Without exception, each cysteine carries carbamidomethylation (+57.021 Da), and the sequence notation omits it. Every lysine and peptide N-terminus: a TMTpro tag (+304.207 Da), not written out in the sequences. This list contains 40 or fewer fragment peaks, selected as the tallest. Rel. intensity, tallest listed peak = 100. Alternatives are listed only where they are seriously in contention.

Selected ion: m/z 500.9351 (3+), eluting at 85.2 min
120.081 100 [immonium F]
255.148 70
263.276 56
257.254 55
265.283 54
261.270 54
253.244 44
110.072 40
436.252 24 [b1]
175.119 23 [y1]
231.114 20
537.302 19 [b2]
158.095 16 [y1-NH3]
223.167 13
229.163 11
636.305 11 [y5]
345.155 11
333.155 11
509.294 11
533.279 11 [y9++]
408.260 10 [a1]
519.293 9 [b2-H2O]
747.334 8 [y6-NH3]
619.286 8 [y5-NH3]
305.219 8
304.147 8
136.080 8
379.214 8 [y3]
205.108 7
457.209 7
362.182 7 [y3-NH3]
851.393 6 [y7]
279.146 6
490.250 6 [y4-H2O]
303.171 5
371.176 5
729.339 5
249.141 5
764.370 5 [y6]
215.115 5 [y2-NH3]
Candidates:
#1 MTISQQEFGR (fairly confident)
Mods: only the fixed ones; Formula: C58[13C]7H106N16[15N]2O20S; Mass error: +7.2 ppm; Explained intensity: 35%; Cleavages seen: 7 of 9; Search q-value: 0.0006; Neutral mass: 1499.783 Da

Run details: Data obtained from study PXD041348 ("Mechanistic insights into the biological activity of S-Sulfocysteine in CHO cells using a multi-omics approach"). The sample is from Cricetulus griseus. Sample details: run type: fraction series; strain: CHO-K1 GS; material: cells; extract: tryptic peptides, high pH reversed-phase fraction; fraction: fraction 3. enzyme=trypsin. These spectra were measured on timsTOF Pro.